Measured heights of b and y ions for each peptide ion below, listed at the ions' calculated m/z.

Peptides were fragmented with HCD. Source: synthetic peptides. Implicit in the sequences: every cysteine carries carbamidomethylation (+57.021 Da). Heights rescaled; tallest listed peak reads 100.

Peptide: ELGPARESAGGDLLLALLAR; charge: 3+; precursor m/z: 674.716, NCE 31
175.119 10 y1
246.156 15 y2
300.155 12 b3
328.726 4 y6(2+)
359.240 17 y3
456.233 3 b9(2+)
472.324 35 y4
543.361 84 y5
570.768 20 b12(2+)
627.310 29 b13(2+)
656.445 100 y6
683.852 16 b14(2+)
740.394 6 b15(2+)
769.529 39 y7
775.912 4 b16(2+)
861.997 74 y17(2+)
882.614 5 y8
911.458 8 b9
1025.501 4 b11
1140.528 33 b12
1253.612 24 b13
1366.696 8 b14

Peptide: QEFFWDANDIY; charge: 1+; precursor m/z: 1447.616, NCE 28
258.108 57 b2
405.177 90 b3
552.245 93 b4
738.325 55 b5
853.352 38 b6
896.378 76 y7
924.389 51 b7
1153.458 100 b9
1266.543 51 b10

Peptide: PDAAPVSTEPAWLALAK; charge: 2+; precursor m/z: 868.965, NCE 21
147.113 3 y1
213.087 7 b2
218.150 4 y2
284.124 28 b3
331.234 3 y3
355.161 100 b4
402.271 4 y4
452.214 6 b5
515.355 3 y5
551.282 14 b6
638.314 8 b7
691.888 31 y13(2+)
701.434 1 y6
727.406 8 y14(2+)
739.362 4 b8
762.925 1 y15(2+)
820.438 1 y16(2+)
868.405 9 b9
998.567 7 y9
1036.495 1 b11
1099.615 8 y10
1186.647 14 y11
1222.574 1 b12
1285.715 2 y12
1335.658 2 b13
1382.768 55 y13
1406.695 1 b14
1453.805 2 y14

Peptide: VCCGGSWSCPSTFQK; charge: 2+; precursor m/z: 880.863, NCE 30
147.113 11 y1
260.106 45 b2
275.171 6 y2
420.137 5 b3
422.240 16 y3
523.287 12 y4
707.372 100 y6
751.314 19 y13(2+)
831.329 19 y14(2+)
867.403 37 y7
954.435 69 y8
1140.514 39 y9
1227.546 21 y10
1284.568 20 y11
1341.589 42 y12
1501.620 41 y13

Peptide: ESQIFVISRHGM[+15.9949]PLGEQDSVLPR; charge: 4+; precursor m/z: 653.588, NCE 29
136.589 1 y2(2+)
175.119 18 y1
217.082 4 b2
272.172 47 y2
286.182 4 y5(2+)
345.140 8 b3
385.256 100 y3
407.725 3 y7(2+)
458.225 6 b4
484.324 65 y4
571.356 77 y5
605.293 4 b5
605.825 2 y11(2+)
642.656 2 b17(3+)
679.343 4 y12(2+)
686.383 71 y6
701.351 13 b12(2+)
704.361 7 b6
718.709 4 y19(3+)
756.404 3 y20(3+)
776.383 3 y14(2+)
806.419 11 b14(2+)
814.442 8 y7
834.930 13 b15(2+)
854.433 4 y15(2+)
899.451 36 b16(2+)
904.477 2 b8
954.491 5 y17(2+)
963.481 9 b17(2+)
1000.506 5 y9
1020.994 11 b18(2+)
1060.579 2 b9
1064.510 9 b19(2+)
1077.560 2 y19(2+)
1254.659 2 b11
1401.694 3 b12

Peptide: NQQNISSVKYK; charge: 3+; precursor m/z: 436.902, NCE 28
147.113 10 y1
243.109 38 b2
310.176 22 y2
312.689 18 y5(2+)
356.205 42 y6(2+)
371.167 11 b3
412.747 15 y7(2+)
438.271 24 y3
469.769 35 y8(2+)
485.210 34 b4
533.798 24 y9(2+)
537.340 15 y4
597.828 6 y10(2+)
598.294 13 b5
624.372 57 y5
711.404 100 y6
824.488 11 y7
938.531 7 y8

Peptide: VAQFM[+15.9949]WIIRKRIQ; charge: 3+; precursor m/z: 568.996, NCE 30
147.076 27 y1
171.113 30 b2
260.160 3 y2
299.171 10 b3
350.732 2 y5(2+)
407.275 4 y6(2+)
446.240 1 b4
463.817 7 y7(2+)
544.357 1 y4
556.856 14 y8(2+)
630.374 21 y9(2+)
703.908 81 y10(2+)
767.937 100 y11(2+)
803.456 73 y12(2+)

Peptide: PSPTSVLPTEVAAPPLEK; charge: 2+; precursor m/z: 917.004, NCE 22
147.113 5 y1
383.193 6 b4
470.225 7 b5
569.293 29 b6
583.345 47 y5
654.382 12 y6
682.377 60 b7
725.419 7 y7
824.961 100 y16(2+)
1054.578 7 y10
1151.631 82 y11
1179.626 7 b12
1250.663 21 b13
1264.715 35 y12

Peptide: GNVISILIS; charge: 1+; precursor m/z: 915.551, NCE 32
172.072 39 b2
271.140 91 b3
384.224 100 b4
471.256 43 b5
584.340 44 b6
697.424 36 b7
810.508 7 b8

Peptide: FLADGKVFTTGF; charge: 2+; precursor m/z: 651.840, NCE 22
166.086 11 y1
223.108 21 y2
261.160 79 b2
324.155 14 y3
332.197 16 b3
400.221 1 y7(2+)
425.203 9 y4
439.742 1 b8(2+)
447.224 9 b4
486.245 1 y9(2+)
490.266 1 b9(2+)
504.245 2 b5
521.764 5 y10(2+)
540.790 3 b10(2+)
569.301 6 b11(2+)
572.271 5 y5
578.306 7 y11(2+)
632.340 3 b6
671.340 3 y6
731.409 6 b7
799.435 2 y7
856.456 14 y8
878.477 9 b8
971.483 27 y9
979.525 10 b9
1042.520 100 y10
1080.572 10 b10
1137.594 5 b11
1155.604 4 y11

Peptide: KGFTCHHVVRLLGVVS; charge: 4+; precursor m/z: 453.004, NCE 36
106.050 100 y1
186.124 2 b2
205.118 7 y2
333.192 1 b3
366.168 2 b6(2+)
408.214 3 b10(3+)
434.240 2 b4
434.698 7 b7(2+)
445.908 1 b11(3+)
483.603 5 b12(3+)
484.232 4 b8(2+)
502.610 36 b13(3+)
533.766 1 b9(2+)
535.633 13 b14(3+)
611.817 6 b10(2+)
668.359 4 b11(2+)
724.901 11 b12(2+)
731.329 7 b6
738.909 5 y13(2+)
753.412 83 b13(2+)
802.946 27 b14(2+)
868.388 1 b7

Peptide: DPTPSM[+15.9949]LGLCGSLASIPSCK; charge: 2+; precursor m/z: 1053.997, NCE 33
147.113 2 y1
213.087 7 b2
307.143 14 y2
314.135 5 b3
394.175 9 y3
491.228 100 y4
604.312 6 y5
645.255 2 b6
691.344 10 y6
758.339 5 b7
762.381 4 y7
875.466 2 y8
897.433 10 y17(2+)
928.444 2 b9
962.498 2 y9
1019.519 7 y10
1179.550 7 y11
1292.634 2 y12
1349.655 11 y13
1462.739 2 y14

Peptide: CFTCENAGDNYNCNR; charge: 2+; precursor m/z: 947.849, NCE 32
175.119 9 y1
289.162 10 y2
308.106 39 b2
409.154 39 b3
449.193 17 y3
563.235 31 y4
569.185 4 b4
698.227 7 b5
726.299 22 y5
840.342 54 y6
883.307 6 b7
955.369 19 y7
1012.390 100 y8
1083.427 51 y9
1197.470 60 y10
1326.513 33 y11
1486.543 26 y12
1587.591 26 y13

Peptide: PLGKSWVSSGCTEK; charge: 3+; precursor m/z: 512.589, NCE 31
147.113 16 y1
211.144 20 b2
242.150 5 b5(2+)
268.166 3 b3
276.155 6 y2
335.190 9 b6(2+)
341.147 4 y6(2+)
377.203 6 y3
384.663 5 y7(2+)
384.724 12 b7(2+)
396.261 6 b4
428.240 5 b8(2+)
483.293 3 b5
580.282 3 b11(2+)
594.255 18 y5
634.801 6 y11(2+)
663.311 35 y12(2+)
669.372 9 b6
681.287 29 y6
695.327 3 b13(2+)
719.853 28 y13(2+)
768.319 100 y7
867.388 19 y8
1053.467 5 y9
1140.499 9 y10